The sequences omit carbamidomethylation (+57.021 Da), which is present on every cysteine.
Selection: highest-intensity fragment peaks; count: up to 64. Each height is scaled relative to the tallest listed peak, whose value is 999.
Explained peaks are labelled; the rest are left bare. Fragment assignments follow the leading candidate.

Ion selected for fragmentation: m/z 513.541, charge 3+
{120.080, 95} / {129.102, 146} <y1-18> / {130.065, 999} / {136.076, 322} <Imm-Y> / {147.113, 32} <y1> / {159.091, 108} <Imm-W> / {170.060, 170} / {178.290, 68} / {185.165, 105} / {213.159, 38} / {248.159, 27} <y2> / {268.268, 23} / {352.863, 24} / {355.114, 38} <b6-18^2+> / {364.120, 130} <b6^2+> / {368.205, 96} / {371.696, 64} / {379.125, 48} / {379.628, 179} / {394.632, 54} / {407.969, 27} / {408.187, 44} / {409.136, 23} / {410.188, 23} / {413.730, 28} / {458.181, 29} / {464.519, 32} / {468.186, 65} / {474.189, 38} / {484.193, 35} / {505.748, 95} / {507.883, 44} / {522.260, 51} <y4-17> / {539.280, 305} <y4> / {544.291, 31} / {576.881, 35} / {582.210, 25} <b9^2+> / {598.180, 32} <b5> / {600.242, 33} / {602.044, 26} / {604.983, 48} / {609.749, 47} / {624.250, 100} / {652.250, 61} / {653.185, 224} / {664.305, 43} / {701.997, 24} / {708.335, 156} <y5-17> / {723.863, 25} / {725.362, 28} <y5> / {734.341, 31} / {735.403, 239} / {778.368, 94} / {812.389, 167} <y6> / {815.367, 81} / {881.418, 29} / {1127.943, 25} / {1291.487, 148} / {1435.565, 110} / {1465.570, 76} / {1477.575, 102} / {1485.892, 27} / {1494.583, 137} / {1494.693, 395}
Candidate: SRTEAESWYQTK + an iron(III) ion in place of three protons (+52.911 Da) (site open) (0.90)
Observed mass: 1537.601 Da

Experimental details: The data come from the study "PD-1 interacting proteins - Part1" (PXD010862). The sample was sourced from Mus musculus. Recorded for this sample: material: CD4+ effector T cells; extract: Strep-Tactin affinity purification of PD-1 complexes. Proteolysis was carried out with trypsin. Analysis was carried out on Orbitrap Fusion Lumos. Multiply charged fragments may be listed at their singly charged m/z, since the data were charge-deconvoluted.